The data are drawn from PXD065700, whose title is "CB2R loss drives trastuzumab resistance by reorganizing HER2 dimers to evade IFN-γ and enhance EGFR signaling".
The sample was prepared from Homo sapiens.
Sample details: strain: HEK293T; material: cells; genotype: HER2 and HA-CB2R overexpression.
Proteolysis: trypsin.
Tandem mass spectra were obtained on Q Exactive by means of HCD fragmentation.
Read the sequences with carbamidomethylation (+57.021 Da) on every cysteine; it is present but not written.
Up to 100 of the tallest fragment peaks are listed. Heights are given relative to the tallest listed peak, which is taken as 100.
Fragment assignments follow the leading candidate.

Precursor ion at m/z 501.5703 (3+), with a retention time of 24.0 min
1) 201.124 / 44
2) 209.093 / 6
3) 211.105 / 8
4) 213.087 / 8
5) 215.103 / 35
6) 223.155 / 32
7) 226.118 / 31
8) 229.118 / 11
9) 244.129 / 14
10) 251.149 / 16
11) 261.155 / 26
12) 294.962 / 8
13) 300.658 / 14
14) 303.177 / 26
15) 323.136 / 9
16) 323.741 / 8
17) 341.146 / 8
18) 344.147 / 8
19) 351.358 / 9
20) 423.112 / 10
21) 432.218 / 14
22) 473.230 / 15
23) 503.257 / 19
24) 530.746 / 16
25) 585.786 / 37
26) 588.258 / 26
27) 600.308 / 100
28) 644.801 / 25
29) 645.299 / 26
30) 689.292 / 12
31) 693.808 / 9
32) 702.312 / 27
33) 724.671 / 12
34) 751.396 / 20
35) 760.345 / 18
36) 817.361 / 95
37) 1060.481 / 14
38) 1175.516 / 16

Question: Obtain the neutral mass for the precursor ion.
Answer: Subtract 1.00728 from the m/z and multiply the result by 3: 1501.689 Da.

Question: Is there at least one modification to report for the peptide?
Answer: No, there is none to report.

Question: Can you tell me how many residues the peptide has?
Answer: It contains 13 residues.

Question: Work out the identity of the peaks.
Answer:
303.177  y2 +QR
432.218  y3 +E
503.257  y4 +A
600.308  y5 +P
300.658  y5++
760.345  y6 +C
817.361  y7 +G
473.230  y8++ +K
1060.481  y9 +D
530.746  y9++
1175.516  y10 +D
588.258  y10++
644.801  y11++ +L
702.312  y12++ +D
215.103  b2 +VD
693.808  y12-NH3++
201.124  internal DL-CO
229.118  internal DL
244.129  internal DK
344.147  internal DLD
645.299  y11++ isotope

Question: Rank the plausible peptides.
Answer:
1) VDLDDKGCPAEQR (0.99)

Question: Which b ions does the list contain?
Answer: b2.

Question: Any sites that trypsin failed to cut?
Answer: Count: 1. Location: after K6.